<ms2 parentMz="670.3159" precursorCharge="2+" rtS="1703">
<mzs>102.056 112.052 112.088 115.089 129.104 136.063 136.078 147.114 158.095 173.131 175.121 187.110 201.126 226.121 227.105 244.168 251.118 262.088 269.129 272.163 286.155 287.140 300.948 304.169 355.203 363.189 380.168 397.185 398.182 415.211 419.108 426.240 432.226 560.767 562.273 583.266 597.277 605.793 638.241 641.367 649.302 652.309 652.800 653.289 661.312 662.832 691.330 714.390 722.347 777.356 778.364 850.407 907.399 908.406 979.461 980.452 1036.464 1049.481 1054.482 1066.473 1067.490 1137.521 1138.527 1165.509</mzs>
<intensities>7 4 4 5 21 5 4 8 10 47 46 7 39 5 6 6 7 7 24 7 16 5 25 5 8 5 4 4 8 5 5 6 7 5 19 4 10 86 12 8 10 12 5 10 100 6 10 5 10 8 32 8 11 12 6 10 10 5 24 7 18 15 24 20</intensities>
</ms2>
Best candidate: ERFESQMQER
ID confidence: confident
Could also be: none
Mass error: +13.9 ppm; Matched intensity: 55%; Bonds covered: 9 of 9; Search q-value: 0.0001; From protein: Lysine--tRNA ligase (lysS, A0A5F0MW90); Taxon: Carnobacterium divergens; Neutral mass: 1338.617 Da; Order not fixed by the main ion series: none
Fragment annotation:
* 102.056 = a1
* 112.088 = imm(R-NH3)
* 158.095 = y1-NH3
* 175.121 = y1
* 269.129 = b2-NH3
* 286.155 = b2
* 287.140 = y2-NH3
* 304.169 = y2
* 415.211 = b3-H2O
* 432.226 = y3
* 562.273 = b4
* 597.277 = y9-NH3++
* 605.793 = y9++
* 649.302 = b5
* 661.312 = p-H2O++
* 691.330 = y5
* 777.356 = b6
* 778.364 = y6
* 907.399 = y7
* 908.406 = b7
* 1036.464 = b8
* 1054.482 = y8
* 1137.521 = a9
* 1165.509 = b9

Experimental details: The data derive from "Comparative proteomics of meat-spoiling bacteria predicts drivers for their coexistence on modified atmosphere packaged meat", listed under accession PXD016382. Sample details: material: bacterial cells; medium: meat simulation medium; time: exponential growth phase. The protease here was trypsin. These are HCD spectra acquired on Q Exactive HF-X.